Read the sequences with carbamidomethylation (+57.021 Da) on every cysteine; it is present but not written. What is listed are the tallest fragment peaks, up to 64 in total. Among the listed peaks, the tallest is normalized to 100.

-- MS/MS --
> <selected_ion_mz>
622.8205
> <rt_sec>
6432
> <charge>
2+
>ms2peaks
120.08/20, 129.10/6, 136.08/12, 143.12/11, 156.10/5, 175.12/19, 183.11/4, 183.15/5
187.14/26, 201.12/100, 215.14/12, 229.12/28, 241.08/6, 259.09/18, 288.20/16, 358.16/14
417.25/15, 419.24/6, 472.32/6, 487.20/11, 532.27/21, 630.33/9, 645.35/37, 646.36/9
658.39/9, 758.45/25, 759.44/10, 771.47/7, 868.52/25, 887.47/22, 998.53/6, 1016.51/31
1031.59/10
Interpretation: DIEEIIDELR 99%
Monoisotopic mass: 1243.6296 Da
Source protein: NADH dehydrogenase [ubiquinone] flavoprotein 2, mitochondrial (Ndufv2, P19234)
Protein positions: 199-208
Protein's organism: Rattus norvegicus
Measured neutral mass: 1243.626 Da
Residues whose order the peaks leave open: D1-I2
Peak assignments: 175.12 = y1+ | 201.12 = a2+ | 229.12 = b2+ | 241.08 = int. EE-H2O | 259.09 = int. EE | 288.20 = y2+ | 358.16 = b3+ | 417.25 = y3+ | 487.20 = b4+ | 532.27 = y4+ | 645.35 = y5+ | 758.45 = y6+ | 887.47 = y7+ | 998.53 = y8-H2O+ | 1016.51 = y8+

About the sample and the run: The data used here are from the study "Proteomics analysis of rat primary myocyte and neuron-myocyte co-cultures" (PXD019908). Organism(s): Rattus norvegicus. The sample: material: neonatal cardiomyocyte and sympathetic neuron co-culture cells; treatment: co-culture with sympathetic stellate neurons. Peptides were produced with trypsin as the protease. The experiment used Q Exactive as its mass spectrometer.